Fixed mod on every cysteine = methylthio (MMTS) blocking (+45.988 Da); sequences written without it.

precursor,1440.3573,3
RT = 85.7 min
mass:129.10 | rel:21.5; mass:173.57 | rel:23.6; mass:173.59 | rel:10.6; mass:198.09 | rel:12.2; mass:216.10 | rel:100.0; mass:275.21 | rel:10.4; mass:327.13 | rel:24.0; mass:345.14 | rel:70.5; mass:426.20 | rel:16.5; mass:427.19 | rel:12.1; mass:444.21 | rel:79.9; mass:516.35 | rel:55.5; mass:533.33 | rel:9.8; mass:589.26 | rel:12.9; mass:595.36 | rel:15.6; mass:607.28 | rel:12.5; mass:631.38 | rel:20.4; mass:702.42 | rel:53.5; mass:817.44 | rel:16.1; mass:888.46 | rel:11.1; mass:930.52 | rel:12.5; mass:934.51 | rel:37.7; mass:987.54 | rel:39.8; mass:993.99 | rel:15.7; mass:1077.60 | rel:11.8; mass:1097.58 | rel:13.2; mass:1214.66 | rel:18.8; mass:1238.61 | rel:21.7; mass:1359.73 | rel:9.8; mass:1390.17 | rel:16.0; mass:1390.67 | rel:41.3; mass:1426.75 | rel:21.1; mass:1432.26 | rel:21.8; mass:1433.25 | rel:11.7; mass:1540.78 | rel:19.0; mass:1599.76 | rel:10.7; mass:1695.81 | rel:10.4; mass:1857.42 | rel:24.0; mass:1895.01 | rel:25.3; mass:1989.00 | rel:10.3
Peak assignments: 129.10 y1-H2O, 198.09 b2-H2O, 216.10 b2, 275.21 y2, 327.13 b3-H2O, 345.14 b3, 426.20 b4-H2O, 427.19 b4-NH3, 444.21 b4, 516.35 y5, 589.26 b5-H2O, 607.28 b5, 631.38 y6, 702.42 y7, 817.44 y8, 993.99 y18++, 1077.60 y10, 1214.66 y11, 1390.17 b24++, 1390.67 b24++ M+1, 1426.75 y13, 1540.78 b14, 1599.76 y28-NH3++
Top hit: NTEVYPILSSALHDPQYFEQPDSFNPDHFLDAN(deam)GALKK
Confidence: probable
Calculated mass: 4318.0495 Da
Precursor error: +0.1 ppm
Bond coverage: 15 of 37

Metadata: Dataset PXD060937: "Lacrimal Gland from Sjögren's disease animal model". Sample from Mus musculus. The sample: material: lacrimal gland; strain: BALB/c; health: healthy control; time: 38 weeks of age; extract: urea lysate, S-Trap tryptic digest. The peptides come from proteins digested with trypsin. Measured on Orbitrap Fusion ETD (HCD).